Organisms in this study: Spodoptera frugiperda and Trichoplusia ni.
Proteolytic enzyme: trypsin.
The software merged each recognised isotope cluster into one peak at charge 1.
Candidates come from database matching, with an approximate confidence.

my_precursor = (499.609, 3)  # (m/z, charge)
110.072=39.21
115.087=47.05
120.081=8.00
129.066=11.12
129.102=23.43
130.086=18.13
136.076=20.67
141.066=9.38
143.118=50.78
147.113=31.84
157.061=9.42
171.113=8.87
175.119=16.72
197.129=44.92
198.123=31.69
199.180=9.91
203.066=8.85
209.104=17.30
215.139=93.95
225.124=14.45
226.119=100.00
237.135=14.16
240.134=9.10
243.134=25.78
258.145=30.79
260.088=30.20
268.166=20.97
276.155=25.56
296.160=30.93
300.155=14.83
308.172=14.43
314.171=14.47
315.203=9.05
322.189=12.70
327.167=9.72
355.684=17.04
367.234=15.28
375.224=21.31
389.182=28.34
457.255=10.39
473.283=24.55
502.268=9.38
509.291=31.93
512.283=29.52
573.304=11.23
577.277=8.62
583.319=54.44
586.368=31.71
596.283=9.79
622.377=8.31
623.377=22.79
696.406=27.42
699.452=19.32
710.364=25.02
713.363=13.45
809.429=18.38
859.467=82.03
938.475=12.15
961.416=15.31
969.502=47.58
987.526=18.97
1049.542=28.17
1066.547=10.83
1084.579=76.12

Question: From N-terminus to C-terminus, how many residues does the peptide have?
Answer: 13 residues long.

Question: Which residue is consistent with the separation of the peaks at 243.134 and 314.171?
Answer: A residue mass of 71.037, that of alanine (A), matches the observed gap of 71.037.

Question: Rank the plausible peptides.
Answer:
* ELAVPQYLAHVEK [very high, 99%]

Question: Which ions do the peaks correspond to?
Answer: {"imm H": 110.072, "y(1)-18": 129.102, "y(1)-17": 130.086, "imm Y": 136.076, "internal-AV-28": 143.118, "y(1)": 147.113, "internal-AV": 171.113, "internal-VP": 197.129, "internal-PQ-28": 198.123, "internal-AH": 209.104, "a(2)": 215.139, "b(2)-18": 225.124, "internal-PQ": 226.119, "internal-HV": 237.135, "b(2)": 243.134, "y(2)-18": 258.145, "internal-AVP": 268.166, "y(2)": 276.155, "b(3)-18": 296.160, "internal-AHV": 308.172, "b(3)": 314.171, "internal-LAH": 322.189, "y(3)": 375.224, "internal-PQY": 389.182, "internal-PQYL": 502.268, "y(4)": 512.283, "internal-PQYLA": 573.304, "y(5)": 583.319, "y(6)": 696.406, "internal-PQYLAH": 710.364, "y(7)": 859.467, "y(8)": 987.526, "y(9)": 1084.579}

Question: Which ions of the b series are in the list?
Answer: b2 and b3.

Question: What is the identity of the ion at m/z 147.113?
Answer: m/z: 147.113 | Ion: y(1) | Description: the last residue (K), charge 1+

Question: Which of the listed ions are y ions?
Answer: y1, y2, y3, y4, y5, y6, y7, y8 and y9.